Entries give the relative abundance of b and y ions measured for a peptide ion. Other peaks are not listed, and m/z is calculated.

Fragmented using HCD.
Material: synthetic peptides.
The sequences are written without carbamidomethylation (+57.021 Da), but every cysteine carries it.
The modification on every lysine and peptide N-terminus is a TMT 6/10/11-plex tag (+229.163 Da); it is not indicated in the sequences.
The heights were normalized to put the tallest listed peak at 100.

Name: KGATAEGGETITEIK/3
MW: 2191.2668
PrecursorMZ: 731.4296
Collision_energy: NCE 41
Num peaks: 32
294.2177 5 b1²⁺
322.7284 5 b2²⁺
358.2470 18 b3²⁺
376.2757 100 y1
408.7708 38 b4²⁺
444.2894 27 b5²⁺
489.3598 59 y2
508.8107 48 b6²⁺
537.3214 39 b7²⁺
565.8322 53 b8²⁺
587.4281 18 b1
618.4024 34 y3
630.3535 81 b9²⁺
644.4496 5 b2
680.8773 39 b10²⁺
715.4867 9 b3
719.4501 68 y4
737.4193 4 b11²⁺
787.9431 4 b12²⁺
816.5344 10 b4
832.5341 15 y5
852.4644 3 b13²⁺
887.5715 11 b5
933.5818 8 y6
1016.6141 9 b6
1073.6355 5 b7
1119.6459 2 y8
1130.6570 8 b8
1176.6674 6 y9
1259.6996 11 b9
1360.7473 5 b10
1376.7471 2 y11

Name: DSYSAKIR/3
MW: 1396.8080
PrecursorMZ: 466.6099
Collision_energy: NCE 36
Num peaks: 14
175.1190 100 y1
288.2030 6 y2
345.1971 17 b1
358.7527 3 y4²⁺
402.2687 5 y5²⁺
432.2292 19 b2
483.8003 5 y6²⁺
527.3163 50 y7²⁺
555.8134 81 b6²⁺
595.2925 13 b3
612.3555 32 b7²⁺
682.3245 15 b4
753.3616 6 b5
803.5300 3 y5

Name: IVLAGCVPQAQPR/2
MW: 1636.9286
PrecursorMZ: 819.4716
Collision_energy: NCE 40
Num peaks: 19
175.1190 11 y1
272.1717 22 y2
343.2543 100 b1
398.2272 2 y7²⁺
400.2303 4 y3
442.3227 55 b2
555.4067 31 b3
626.4438 15 b4
683.4653 14 b5
696.3787 22 y6
795.4471 5 y7
843.4960 24 b6
942.5644 12 b7
955.4778 4 y8
1012.4993 14 y9
1083.5364 19 y10
1167.6758 1 b9
1196.6205 15 y11
1295.6888 17 y12

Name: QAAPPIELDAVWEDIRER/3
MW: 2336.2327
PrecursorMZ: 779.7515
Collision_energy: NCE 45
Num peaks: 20
175.1190 15 y1
287.1770 15 y4²⁺
304.1616 5 y2
344.6905 1 y5²⁺
358.2288 29 b1
429.2659 50 b2
460.2627 1 y3
500.3030 100 b3
502.2514 2 y7²⁺
551.7856 1 y8²⁺
573.3467 7 y4
587.3042 3 y9²⁺
597.3558 6 b4
688.3737 3 y5
701.3597 1 y11²⁺
807.4926 5 b6
817.4163 2 y6
936.5352 5 b7
1003.4955 2 y7
1173.6011 1 y9

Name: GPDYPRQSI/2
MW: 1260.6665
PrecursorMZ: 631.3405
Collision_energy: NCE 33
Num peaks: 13
132.1019 2 y1
219.1339 6 y2
287.1917 13 b1
347.1925 2 y3
458.2479 18 b6²⁺
499.2714 100 b3
503.2936 1 y4
522.2772 5 b7²⁺
565.7932 6 b8²⁺
600.3464 8 y5
662.3347 23 b4
763.4097 48 y6
975.4894 3 y8

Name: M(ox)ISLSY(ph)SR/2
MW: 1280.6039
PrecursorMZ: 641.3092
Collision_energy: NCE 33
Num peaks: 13
175.1190 100 y1
262.1510 21 y2
377.2056 44 b1
490.2897 25 b2
505.1806 22 y3
577.3217 22 b3
592.2126 54 y4
690.4058 27 b4
705.2968 46 y5
777.4378 18 b5
792.3287 67 y6
905.4128 62 y7
1020.4675 11 b6

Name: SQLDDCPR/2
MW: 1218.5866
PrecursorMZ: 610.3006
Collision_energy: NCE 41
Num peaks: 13
175.1190 30 y1
272.1717 25 y2
317.2022 21 b1
432.2024 100 y3
445.2608 29 b2
547.2293 51 y4
558.3448 16 b3
662.2562 9 y5
673.3718 45 b4
775.3403 6 y6
788.3987 77 b5
903.3989 6 y7
948.4294 12 b6

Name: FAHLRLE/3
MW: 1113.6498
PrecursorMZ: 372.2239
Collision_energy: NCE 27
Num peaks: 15
148.0604 5 y1
261.1445 4 y2
293.1710 24 b3²⁺
334.1979 29 y5²⁺
349.7130 2 b4²⁺
369.7165 5 y6²⁺
377.2386 34 b1
417.2456 26 y3
427.7635 12 b5²⁺
448.2757 98 b2
484.3056 2 b6²⁺
530.3297 100 y4
585.3347 12 b3
667.3886 9 y5
738.4257 2 y6

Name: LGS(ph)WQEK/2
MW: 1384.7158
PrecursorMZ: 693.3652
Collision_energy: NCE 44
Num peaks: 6
343.2543 75 b1
376.2757 100 y1
400.2757 29 b2
505.3183 34 y2
633.3769 23 y3
819.4562 14 y4

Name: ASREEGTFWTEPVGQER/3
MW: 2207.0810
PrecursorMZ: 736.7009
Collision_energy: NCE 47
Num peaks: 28
175.1190 100 y1
272.6739 17 b3²⁺
301.2073 30 b1
304.1616 13 y2
337.1952 9 b4²⁺
388.2393 19 b2
401.7165 15 b5²⁺
430.2272 7 b6²⁺
432.2201 7 y3
480.7510 15 b7²⁺
489.2416 41 y4
544.3405 6 b3
554.2852 20 b8²⁺
588.3100 20 y5
624.8040 6 y10²⁺
647.3249 7 b9²⁺
673.3831 2 b4
675.3279 2 y11²⁺
685.3628 74 y6
697.8488 4 b10²⁺
802.4257 6 b5
814.4053 9 y7
859.4471 4 b6
915.4531 22 y8
960.4948 6 b7
1101.5323 4 y9
1107.5632 6 b8
1248.6007 2 y10

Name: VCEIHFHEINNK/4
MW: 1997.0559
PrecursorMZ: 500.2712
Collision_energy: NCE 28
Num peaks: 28
245.6630 4 y2²⁺
302.6844 8 y3²⁺
329.2386 3 b1
359.2265 2 y4²⁺
376.2757 43 y1
384.8656 9 b7³⁺
423.2297 4 y8³⁺
427.8798 49 b8³⁺
434.7310 16 b5²⁺
460.9244 3 y9³⁺
465.5745 20 b9³⁺
489.2693 9 b2
490.3187 55 y2
503.5888 42 b10³⁺
508.2653 9 b6²⁺
541.6031 8 b11³⁺
565.8114 5 y7²⁺
576.7947 45 b7²⁺
604.3616 58 y3
618.3119 28 b3
634.3409 10 y8²⁺
641.3160 100 b8²⁺
697.8580 15 b9²⁺
717.4457 3 y4
731.3959 8 b4
754.8795 9 b10²⁺
868.4548 4 b5
1015.5233 6 b6

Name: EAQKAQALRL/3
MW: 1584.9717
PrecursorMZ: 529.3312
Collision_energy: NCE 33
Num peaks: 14
132.1019 12 y1
288.2030 6 y2
359.2128 24 b1
430.2499 6 b2
458.2868 41 b4²⁺
493.8054 47 b5²⁺
514.8425 12 y7²⁺
557.8347 88 b6²⁺
578.8718 12 y8²⁺
593.3532 100 b7²⁺
600.3828 12 y5
614.3904 47 y9²⁺
649.8953 53 b8²⁺
671.4199 6 y6